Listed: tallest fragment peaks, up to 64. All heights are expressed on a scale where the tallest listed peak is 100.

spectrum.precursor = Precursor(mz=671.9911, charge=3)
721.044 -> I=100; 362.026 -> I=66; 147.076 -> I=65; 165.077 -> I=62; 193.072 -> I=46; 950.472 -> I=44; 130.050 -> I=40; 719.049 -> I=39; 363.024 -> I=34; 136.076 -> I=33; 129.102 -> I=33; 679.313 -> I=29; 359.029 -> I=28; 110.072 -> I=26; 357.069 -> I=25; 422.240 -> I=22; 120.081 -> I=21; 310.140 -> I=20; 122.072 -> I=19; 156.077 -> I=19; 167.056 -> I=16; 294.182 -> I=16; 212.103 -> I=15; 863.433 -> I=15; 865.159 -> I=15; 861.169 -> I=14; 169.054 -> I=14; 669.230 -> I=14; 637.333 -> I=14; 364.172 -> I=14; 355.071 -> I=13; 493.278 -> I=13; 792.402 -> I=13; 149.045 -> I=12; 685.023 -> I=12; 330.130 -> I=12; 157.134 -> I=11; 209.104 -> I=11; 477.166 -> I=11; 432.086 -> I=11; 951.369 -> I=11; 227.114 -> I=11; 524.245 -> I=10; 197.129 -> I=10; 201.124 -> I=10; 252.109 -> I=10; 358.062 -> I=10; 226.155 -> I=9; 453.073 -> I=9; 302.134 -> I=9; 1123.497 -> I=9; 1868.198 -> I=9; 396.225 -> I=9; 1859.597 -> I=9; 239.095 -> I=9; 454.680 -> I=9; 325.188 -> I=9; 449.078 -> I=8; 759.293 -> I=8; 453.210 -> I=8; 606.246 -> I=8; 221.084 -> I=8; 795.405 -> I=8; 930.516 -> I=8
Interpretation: AHVDDMPNALSALSDLHAH
Estimated probability: 0.99
Modifications: none | Calculated monoisotopic mass: 2012.9374 Da | Precursor mass error: +7.0 ppm | Matched intensity: 16% | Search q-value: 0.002 | Species: Homo sapiens | Stretches of unproven order: A1-H2, V3-D4, D5-L10, S14-L16
Marked peaks:
721.044 -> I=100 "unassigned"; 362.026 -> I=66 "unassigned"; 147.076 -> I=65 "unassigned"; 165.077 -> I=62 "unassigned"; 193.072 -> I=46 "unassigned"; 950.472 -> I=44 "y9"; 130.050 -> I=40 "unassigned"; 719.049 -> I=39 "unassigned"; 363.024 -> I=34 "unassigned"; 136.076 -> I=33 "unassigned"; 129.102 -> I=33 "unassigned"; 679.313 -> I=29 "y6"; 359.029 -> I=28 "unassigned"; 110.072 -> I=26 "imm H"; 357.069 -> I=25 "unassigned"; 422.240 -> I=22 "unassigned"; 120.081 -> I=21 "unassigned"; 310.140 -> I=20 "unassigned"; 122.072 -> I=19 "unassigned"; 156.077 -> I=19 "y1"; 167.056 -> I=16 "unassigned"; 294.182 -> I=16 "unassigned"; 212.103 -> I=15 "b4²⁺"; 863.433 -> I=15 "y8"; 865.159 -> I=15 "unassigned"; 861.169 -> I=14 "unassigned"; 169.054 -> I=14 "unassigned"; 669.230 -> I=14 "unassigned"; 637.333 -> I=14 "unassigned"; 364.172 -> I=14 "y3"; 355.071 -> I=13 "unassigned"; 493.278 -> I=13 "unassigned"; 792.402 -> I=13 "y7"; 149.045 -> I=12 "unassigned"; 685.023 -> I=12 "unassigned"; 330.130 -> I=12 "unassigned"; 157.134 -> I=11 "unassigned"; 209.104 -> I=11 "b2"; 477.166 -> I=11 "unassigned"; 432.086 -> I=11 "unassigned"; 951.369 -> I=11 "unassigned"; 227.114 -> I=11 "y2"; 524.245 -> I=10 "unassigned"; 197.129 -> I=10 "unassigned"; 201.124 -> I=10 "unassigned"; 252.109 -> I=10 "unassigned"; 358.062 -> I=10 "unassigned"; 226.155 -> I=9 "unassigned"; 453.073 -> I=9 "unassigned"; 302.134 -> I=9 "unassigned"; 1123.497 -> I=9 "unassigned"; 1868.198 -> I=9 "unassigned"; 396.225 -> I=9 "unassigned"; 1859.597 -> I=9 "unassigned"; 239.095 -> I=9 "unassigned"; 454.680 -> I=9 "unassigned"; 325.188 -> I=9 "unassigned"; 449.078 -> I=8 "unassigned"; 759.293 -> I=8 "unassigned"; 453.210 -> I=8 "unassigned"; 606.246 -> I=8 "unassigned"; 221.084 -> I=8 "unassigned"; 795.405 -> I=8 "unassigned"; 930.516 -> I=8 "unassigned"

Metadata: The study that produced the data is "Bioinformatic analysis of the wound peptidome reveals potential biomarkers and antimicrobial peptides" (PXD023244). The analysed material came from Homo sapiens. Experimental condition: material: wound fluid; method: Q Exactive HF-X, label free, data-dependent acquisition. Note that the peptides were measured with no protease digestion.